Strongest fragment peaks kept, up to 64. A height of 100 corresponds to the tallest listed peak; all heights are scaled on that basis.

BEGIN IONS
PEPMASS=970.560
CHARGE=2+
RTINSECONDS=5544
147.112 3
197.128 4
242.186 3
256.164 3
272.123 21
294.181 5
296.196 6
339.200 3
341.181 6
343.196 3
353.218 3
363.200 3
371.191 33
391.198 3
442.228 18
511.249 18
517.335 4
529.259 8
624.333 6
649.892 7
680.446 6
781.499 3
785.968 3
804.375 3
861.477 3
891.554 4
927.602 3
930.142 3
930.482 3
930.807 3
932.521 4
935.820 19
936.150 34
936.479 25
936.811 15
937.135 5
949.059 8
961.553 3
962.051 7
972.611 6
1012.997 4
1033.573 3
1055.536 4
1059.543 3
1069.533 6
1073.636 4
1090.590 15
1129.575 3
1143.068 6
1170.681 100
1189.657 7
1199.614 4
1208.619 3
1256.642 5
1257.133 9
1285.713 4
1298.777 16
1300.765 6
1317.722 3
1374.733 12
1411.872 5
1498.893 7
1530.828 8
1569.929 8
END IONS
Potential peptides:
- [Carbamyl]-DLVASLKPGTQVIVLSTR | 99%
Chemical formula: C85H150N24O27; Cleavages seen: 9 of 17; Source protein: Sec1 family domain-containing protein 2 (SCFD2, Q8WU76); Position in protein: 644-661; Neutral mass: 1939.105 Da; Order not shown by the fragments: G9-L15, S16-R18
Peak annotations: y3 = 363.200 | y10 = 1073.636 | y11 = 1170.681 | y12 = 1298.777 | y12++ = 649.892 | y13 = 1411.872 | y14 = 1498.893 | y15 = 1569.929 | y17++ = 891.554 | b2 = 272.123 | b3 = 371.191 | b4 = 442.228 | b5 = 529.259 | b5-H2O = 511.249 | b6-H2O = 624.333 | a3 = 343.196 | prec-H2O++ = 961.553 | prec-NH3++ = 962.051 | LK internal = 242.186

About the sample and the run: Organism(s): Homo sapiens. Experimental condition: strain: NB4; material: cells; medium: RPMI-1640; method: label-free nanoLC-MS/MS, Q Exactive, Top10 HCD. Enzyme: trypsin. The data were collected using HCD fragmentation.